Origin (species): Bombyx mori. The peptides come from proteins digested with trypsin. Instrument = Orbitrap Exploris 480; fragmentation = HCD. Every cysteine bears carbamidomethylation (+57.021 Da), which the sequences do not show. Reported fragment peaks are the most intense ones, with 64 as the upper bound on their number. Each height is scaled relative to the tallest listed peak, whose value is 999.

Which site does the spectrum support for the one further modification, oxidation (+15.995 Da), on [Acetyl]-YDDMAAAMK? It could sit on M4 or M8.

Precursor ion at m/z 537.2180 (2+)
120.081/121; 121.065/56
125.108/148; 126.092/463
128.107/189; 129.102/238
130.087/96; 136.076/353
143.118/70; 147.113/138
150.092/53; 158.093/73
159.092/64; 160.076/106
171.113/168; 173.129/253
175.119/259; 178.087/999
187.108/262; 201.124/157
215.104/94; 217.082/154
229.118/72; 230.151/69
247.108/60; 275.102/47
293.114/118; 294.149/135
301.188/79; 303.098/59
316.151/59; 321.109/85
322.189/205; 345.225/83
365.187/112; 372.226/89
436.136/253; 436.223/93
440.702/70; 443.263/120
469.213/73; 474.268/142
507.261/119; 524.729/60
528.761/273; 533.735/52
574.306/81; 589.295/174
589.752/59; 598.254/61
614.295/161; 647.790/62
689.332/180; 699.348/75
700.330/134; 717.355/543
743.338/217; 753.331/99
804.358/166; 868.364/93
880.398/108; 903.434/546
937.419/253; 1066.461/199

M8 accounts for y2+ at 294.149, y3+ at 365.187 and y5+ at 507.261, which M4 cannot do. The modification sits at M8, so the peptide is [Acetyl]-YDDMAAAM[Oxidation]K.

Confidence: 85%
Fragment matches:
- y1+, 147.113
- y2+, 294.149
- y3+, 365.187
- y4+, 436.223
- y5+, 507.261
- y7+, 753.331
- y8+, 868.364
- b2+, 321.109
- b3+, 436.136
- y1-H2O+, 129.102
- y1-NH3+, 130.087
- y2-CH4SO+, 230.151
- y3-CH4SO+, 301.188
- y4-CH4SO+, 372.226
- y5-CH4SO+, 443.263
- y6-CH4SO+, 574.306
- y7-CH4SO+, 689.332
- y8-CH4SO+, 804.358
- b2-H2O+, 303.098
- a1+, 178.087
- a2+, 293.114
- Y immonium, 136.076